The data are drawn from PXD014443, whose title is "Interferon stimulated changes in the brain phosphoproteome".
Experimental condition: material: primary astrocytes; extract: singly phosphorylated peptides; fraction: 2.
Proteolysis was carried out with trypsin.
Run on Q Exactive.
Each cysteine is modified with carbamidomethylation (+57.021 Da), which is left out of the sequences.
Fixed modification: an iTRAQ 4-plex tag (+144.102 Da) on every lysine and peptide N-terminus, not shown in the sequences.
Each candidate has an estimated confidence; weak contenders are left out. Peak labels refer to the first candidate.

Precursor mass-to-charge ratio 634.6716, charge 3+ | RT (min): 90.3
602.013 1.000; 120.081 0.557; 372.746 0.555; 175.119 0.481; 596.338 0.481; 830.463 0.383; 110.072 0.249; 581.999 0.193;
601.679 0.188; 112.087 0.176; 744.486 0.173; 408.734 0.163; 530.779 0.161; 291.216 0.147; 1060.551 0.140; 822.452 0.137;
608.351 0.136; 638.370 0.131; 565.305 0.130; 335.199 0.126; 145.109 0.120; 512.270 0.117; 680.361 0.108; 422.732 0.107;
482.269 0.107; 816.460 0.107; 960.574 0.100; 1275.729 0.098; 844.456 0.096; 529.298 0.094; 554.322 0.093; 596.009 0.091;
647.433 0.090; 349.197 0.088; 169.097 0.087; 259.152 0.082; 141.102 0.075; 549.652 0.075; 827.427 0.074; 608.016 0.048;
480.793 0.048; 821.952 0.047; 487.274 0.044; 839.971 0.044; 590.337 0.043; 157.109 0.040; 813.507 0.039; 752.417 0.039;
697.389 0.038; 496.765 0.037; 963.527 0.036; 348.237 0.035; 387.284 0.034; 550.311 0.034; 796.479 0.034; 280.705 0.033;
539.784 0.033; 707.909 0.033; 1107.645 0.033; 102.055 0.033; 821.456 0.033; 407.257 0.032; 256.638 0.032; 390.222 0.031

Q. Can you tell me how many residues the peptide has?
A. Residue count: 13.

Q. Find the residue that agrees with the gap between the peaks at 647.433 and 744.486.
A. The observed gap, 97.053, agrees with the residue mass of proline (P), 97.053.

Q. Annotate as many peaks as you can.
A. 175.119 -> y1; 280.705 -> y3 2+; 647.433 -> y4; 744.486 -> y5; 372.746 -> y5 2+; 259.152 -> b1; 529.298 -> b3; 697.389 -> b5; 349.197 -> b5 2+; 844.456 -> b6; 422.732 -> b6 2+; 157.109 -> y1-H2O; 813.507 -> y6-H3PO4; 407.257 -> y6-H3PO4 2+; 960.574 -> y7-H3PO4; 480.793 -> y7-H3PO4 2+; 1107.645 -> y8-H3PO4; 554.322 -> y8-H3PO4 2+; 1275.729 -> y10-H3PO4; 638.370 -> y10-H3PO4 2+; 512.270 -> b3-NH3; 256.638 -> b3-NH3 2+; 680.361 -> b5-NH3; 827.427 -> b6-NH3; 1060.551 -> b8-H3PO4; 530.779 -> b8-H3PO4 2+; 816.460 -> a6; 602.013 -> p-H3PO4 3+; 141.102 -> int PA-CO; 169.097 -> int PA; 112.087 -> imm. R-NH3; 120.081 -> imm. F; 145.109 -> cleaved tag

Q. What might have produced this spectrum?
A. NNRPAFFS(+79.97)PSLKR (confident, 99%)

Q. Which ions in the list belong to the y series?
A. y1, y3, y4 and y5.

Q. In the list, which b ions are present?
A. b1, b3, b5 and b6.